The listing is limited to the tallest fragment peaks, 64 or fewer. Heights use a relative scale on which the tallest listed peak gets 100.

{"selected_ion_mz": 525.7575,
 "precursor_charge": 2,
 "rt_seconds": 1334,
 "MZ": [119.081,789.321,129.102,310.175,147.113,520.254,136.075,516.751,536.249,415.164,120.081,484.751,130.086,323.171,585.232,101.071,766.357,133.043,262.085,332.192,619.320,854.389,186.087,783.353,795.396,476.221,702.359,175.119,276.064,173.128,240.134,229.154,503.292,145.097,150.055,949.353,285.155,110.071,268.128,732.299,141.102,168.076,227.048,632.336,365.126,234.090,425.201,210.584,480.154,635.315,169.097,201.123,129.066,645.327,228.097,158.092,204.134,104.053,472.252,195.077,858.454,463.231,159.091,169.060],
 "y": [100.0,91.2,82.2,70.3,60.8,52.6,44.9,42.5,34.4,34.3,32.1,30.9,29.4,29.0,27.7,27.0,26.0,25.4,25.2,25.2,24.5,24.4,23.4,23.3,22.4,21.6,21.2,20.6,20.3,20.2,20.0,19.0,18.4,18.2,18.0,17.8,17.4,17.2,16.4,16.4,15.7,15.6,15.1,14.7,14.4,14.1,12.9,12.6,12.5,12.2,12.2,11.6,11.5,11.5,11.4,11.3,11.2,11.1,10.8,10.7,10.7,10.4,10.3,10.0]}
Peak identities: y(1) +K 147.11, y(2) +G 204.13, y(7) 783.35, y(8) +A 854.39, y(9)++ +P 476.22, b(6) 645.33, y(1)-H2O 129.10, y(1)-NH3 130.09, precursor-H2O++ 516.75, F immonium 120.08
Candidate sequences:
* VPAFETSDGK: highly likely, 90%
Mods: none
Molecular formula: C46H71N11O17
Theoretical neutral mass: 1049.5029 Da
Precursor error: -2.4 ppm
Share of listed intensity explained: 21%
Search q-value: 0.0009
Source protein: Elongation factor 1-gamma (LOC116295945, A0A6P8HTP2)

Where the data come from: Sample organism: Actinia fragacea. Sample details: extract: SDT buffer protein extract, trypsin digest. Digestion was done with trypsin. Acquired on Q Exactive HF.